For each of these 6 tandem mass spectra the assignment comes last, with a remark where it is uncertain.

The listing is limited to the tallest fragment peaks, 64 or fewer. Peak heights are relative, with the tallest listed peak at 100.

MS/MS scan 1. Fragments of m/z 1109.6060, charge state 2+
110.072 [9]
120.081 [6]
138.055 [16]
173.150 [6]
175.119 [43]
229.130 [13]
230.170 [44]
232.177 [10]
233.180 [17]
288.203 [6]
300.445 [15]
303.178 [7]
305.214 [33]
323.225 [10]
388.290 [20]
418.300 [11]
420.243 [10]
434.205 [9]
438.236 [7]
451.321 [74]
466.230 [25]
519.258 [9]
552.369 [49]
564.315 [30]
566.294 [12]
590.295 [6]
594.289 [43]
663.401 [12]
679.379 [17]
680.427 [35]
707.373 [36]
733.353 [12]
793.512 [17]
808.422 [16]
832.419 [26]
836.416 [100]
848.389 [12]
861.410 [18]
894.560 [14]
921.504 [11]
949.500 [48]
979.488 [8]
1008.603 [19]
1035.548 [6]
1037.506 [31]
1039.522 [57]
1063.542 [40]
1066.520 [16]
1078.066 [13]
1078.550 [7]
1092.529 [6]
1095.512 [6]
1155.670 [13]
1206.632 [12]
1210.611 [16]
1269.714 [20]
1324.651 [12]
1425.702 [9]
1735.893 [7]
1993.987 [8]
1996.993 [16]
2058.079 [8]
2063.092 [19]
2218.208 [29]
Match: [+304.2071]-C[+57.0215]Q[+0.9840]LEINFNTLQTK[+304.2071]
Posterior probability: 0.99
Alternatives: none
Modified residues: a TMTpro tag on the N-terminus, carbamidomethylation on C1, deamidation on Q2 and a TMTpro tag on K13 | Bond coverage: 11 of 12
Fragment matches: y_1 451.321 | y_2 552.369 | y_3 680.427 | y_4 793.512 | y_5 894.560 | y_6 1008.603 | y_7 1155.670 | y_8 1269.714 | b_2 594.289 | b_3 707.373 | b_4 836.416 | b_5 949.500 | b_6 1063.542 | b_7 1210.611 | b_8 1324.651 | b_9 1425.702 | y_3-NH3 663.401 | a_2 566.294 | a_3 679.379 | a_4 808.422 | a_5 921.504 | a_6 1035.548 | p 2218.208 | imm F 120.081 | whole tag 305.214

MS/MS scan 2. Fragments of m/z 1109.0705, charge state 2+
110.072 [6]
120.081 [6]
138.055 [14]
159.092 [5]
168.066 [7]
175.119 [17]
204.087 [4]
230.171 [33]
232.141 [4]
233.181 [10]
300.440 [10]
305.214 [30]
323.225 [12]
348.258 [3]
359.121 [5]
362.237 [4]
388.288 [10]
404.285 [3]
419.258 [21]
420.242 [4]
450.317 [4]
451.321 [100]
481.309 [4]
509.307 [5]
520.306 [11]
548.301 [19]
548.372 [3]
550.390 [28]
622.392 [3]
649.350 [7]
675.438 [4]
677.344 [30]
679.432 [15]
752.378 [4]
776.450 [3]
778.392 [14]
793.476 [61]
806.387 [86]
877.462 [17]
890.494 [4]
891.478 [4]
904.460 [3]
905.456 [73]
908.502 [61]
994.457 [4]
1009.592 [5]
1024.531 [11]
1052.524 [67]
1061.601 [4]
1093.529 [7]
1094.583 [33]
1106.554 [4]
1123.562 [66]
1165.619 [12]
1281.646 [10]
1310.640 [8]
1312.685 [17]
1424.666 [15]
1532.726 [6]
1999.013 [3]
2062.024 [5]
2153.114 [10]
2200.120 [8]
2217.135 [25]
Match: [+304.2071]-NEEEVFAWN[+0.9840]NEVK[+304.2071]
Posterior probability: 0.99
Alternatives: none
Modified residues: a TMTpro tag on the N-terminus, deamidation on N9 and a TMTpro tag on K13 | Bond coverage: 12 of 12 | Protein: Alpha-aminoadipic semialdehyde dehydrogenase (ALDH7A1, P49419)
Fragment matches: y_1 451.321 | y_2 550.390 | y_3 679.432 | y_4 793.476 | y_5 908.502 | y_6 1094.583 | y_7 1165.619 | y_8 1312.685 | b_1 419.258 | b_2 548.301 | b_3 677.344 | b_4 806.387 | b_5 905.456 | b_6 1052.524 | b_7 1123.562 | b_9 1424.666 | y_4-NH3 776.450 | y_5-H2O 890.494 | y_5-NH3 891.478 | a_2 520.306 | a_3 649.350 | a_4 778.392 | a_5 877.462 | a_6 1024.531 | p 2217.135 | int(N[+0.9840]NE) 359.121 | imm F 120.081 | imm W 159.092 | whole tag 305.214

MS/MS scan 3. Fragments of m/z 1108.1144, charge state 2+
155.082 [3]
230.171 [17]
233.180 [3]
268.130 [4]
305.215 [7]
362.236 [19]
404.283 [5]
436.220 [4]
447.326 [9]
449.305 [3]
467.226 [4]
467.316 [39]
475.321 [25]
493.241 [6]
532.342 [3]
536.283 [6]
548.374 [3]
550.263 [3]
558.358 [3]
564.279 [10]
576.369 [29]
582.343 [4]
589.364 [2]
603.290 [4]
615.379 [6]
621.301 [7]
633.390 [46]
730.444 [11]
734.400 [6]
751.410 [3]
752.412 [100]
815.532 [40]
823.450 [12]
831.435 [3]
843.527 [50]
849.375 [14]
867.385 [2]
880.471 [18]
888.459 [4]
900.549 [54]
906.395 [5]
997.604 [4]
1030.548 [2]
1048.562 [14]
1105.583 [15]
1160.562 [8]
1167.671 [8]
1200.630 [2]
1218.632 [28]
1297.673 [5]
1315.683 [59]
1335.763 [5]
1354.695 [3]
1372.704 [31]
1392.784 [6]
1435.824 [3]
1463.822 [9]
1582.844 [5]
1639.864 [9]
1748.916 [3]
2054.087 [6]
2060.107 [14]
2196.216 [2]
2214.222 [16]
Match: no confident match

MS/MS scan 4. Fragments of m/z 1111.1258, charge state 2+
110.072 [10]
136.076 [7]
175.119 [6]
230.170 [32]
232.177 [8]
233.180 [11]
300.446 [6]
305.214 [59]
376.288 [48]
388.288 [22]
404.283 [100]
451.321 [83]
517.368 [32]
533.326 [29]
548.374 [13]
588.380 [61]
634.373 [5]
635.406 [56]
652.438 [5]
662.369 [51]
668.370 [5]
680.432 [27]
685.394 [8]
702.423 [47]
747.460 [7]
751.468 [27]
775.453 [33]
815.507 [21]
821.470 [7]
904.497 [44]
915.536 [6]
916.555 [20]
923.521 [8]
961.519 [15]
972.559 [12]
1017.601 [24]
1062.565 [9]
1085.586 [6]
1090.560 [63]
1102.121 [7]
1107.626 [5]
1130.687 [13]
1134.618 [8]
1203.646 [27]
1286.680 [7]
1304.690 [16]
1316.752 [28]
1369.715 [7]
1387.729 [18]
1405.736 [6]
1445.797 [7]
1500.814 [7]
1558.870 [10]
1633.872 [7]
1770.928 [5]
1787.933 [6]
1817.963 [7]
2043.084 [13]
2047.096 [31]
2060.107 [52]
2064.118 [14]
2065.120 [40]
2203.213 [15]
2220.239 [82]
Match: [+304.2071]-VEELEGEITTLNHK[+304.2071] selected as M+1
Posterior probability: 0.99
Alternatives: none
Modified residues: a TMTpro tag on the N-terminus and a TMTpro tag on K14 | Bond coverage: 13 of 13 | Protein: Bone marrow stromal antigen 2 (BST2, Q10589)
Fragment matches: y_1 451.321 | y_2 588.380 | y_3 702.423 | y_4 815.507 | y_5 916.555 | y_6 1017.601 | y_7 1130.687 | y_9 1316.752 | y_10 1445.797 | y_11 1558.870 | b_1 404.283 | b_2 533.326 | b_3 662.369 | b_4 775.453 | b_5 904.497 | b_6 961.519 | b_7 1090.560 | b_8 1203.646 | b_9 1304.690 | b_10 1405.736 | y_3-NH3 685.394 | b_9-H2O 1286.680 | b_10-H2O 1387.729 | b_11-H2O 1500.814 | a_1 376.288 | a_3 634.373 | a_4 747.460 | a_7 1062.565 | p 2220.239 | imm H 110.072 | whole tag 305.214

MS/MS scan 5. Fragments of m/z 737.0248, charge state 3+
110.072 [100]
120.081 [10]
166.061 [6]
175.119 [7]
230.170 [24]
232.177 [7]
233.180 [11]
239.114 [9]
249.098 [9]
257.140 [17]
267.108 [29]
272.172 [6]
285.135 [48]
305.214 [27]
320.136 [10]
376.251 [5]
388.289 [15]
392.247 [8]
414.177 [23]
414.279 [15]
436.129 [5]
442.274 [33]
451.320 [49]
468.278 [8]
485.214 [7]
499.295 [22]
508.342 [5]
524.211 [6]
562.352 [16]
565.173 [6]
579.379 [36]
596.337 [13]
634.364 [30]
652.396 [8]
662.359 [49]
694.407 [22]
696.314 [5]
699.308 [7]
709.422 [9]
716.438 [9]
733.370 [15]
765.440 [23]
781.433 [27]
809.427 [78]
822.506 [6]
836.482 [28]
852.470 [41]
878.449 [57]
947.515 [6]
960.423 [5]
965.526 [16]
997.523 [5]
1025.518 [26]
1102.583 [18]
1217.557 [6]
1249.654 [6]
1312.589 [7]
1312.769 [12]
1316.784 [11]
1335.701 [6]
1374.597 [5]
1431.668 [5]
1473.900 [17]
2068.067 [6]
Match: [+304.2071]-HGYFC[+47.9847]FHEAADQK[+304.2071]
Posterior probability: 0.90
Alternatives: none
Modified residues: a TMTpro tag on the N-terminus, trioxidation on C5 and a TMTpro tag on K13 | Bond coverage: 12 of 12 | Protein: Protein Niban 1 (NIBAN1, Q9BZQ8)
Fragment matches: y_1 451.320 | y_2 579.379 | y_3 694.407 | y_4 765.440 | y_5 836.482 | y_6 965.526 | y_7 1102.583 | y_8 1249.654 | b_1 442.274 | b_2 499.295 | b_3 662.359 | b_4 809.427 | b_5 960.423 | y_2-NH3 562.352 | y_6-H2O 947.515 | a_1 414.279 | a_3 634.364 | a_4 781.433 | int(HE-CO) 239.114 | int(HE-H2O) 249.098 | int(FH-CO) 257.140 | int(HE) 267.108 | int(FH) 285.135 | int(FHE) 414.177 | int(C[+47.9847]FH) 436.129 | int(FHEA) 485.214 | int(C[+47.9847]FHE) 565.173 | imm H 110.072 | imm F 120.081 | whole tag 305.214

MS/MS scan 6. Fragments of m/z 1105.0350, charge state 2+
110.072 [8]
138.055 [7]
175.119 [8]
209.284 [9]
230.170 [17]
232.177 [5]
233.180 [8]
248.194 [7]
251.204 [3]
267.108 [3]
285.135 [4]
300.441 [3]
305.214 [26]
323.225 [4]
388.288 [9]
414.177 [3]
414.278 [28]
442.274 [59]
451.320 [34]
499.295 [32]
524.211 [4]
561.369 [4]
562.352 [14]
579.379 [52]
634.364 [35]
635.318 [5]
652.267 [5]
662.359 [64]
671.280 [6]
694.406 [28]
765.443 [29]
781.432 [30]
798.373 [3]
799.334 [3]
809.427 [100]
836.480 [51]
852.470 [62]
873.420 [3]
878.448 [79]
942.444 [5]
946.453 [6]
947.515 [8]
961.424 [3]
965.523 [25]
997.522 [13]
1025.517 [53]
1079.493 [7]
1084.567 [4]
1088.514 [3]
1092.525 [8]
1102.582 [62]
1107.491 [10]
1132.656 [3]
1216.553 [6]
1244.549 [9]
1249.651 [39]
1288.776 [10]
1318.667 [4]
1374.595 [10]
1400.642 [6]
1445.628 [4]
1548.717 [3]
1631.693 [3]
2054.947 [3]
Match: [+304.2071]-HGYFC[+47.9847]FHEAADQK[+304.2071]
Posterior probability: 0.90
Alternatives: none
Modified residues: a TMTpro tag on the N-terminus, trioxidation on C5 and a TMTpro tag on K13 | Bond coverage: 12 of 12 | Protein: Protein Niban 1 (NIBAN1, Q9BZQ8)
Fragment matches: y_1 451.320 | y_2 579.379 | y_3 694.406 | y_4 765.443 | y_5 836.480 | y_6 965.523 | y_7 1102.582 | y_8 1249.651 | y_9 1400.642 | b_1 442.274 | b_2 499.295 | b_3 662.359 | b_4 809.427 | b_6 1107.491 | b_7 1244.549 | y_2-H2O 561.369 | y_2-NH3 562.352 | y_6-H2O 947.515 | y_7-H2O 1084.567 | a_1 414.278 | a_3 634.364 | a_4 781.432 | a_6 1079.493 | a_7 1216.553 | int(HE) 267.108 | int(FH) 285.135 | int(FHE) 414.177 | imm H 110.072 | whole tag 305.214

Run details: Biological source: Homo sapiens. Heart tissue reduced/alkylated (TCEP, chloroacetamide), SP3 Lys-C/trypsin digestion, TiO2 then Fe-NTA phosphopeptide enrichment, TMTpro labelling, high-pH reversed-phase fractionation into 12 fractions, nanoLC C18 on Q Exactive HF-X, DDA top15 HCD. Proteolysis: trypsin. Data were collected on Q Exactive HF-X. Fragment peaks have been charge-reduced to 1+ wherever their charge could be determined.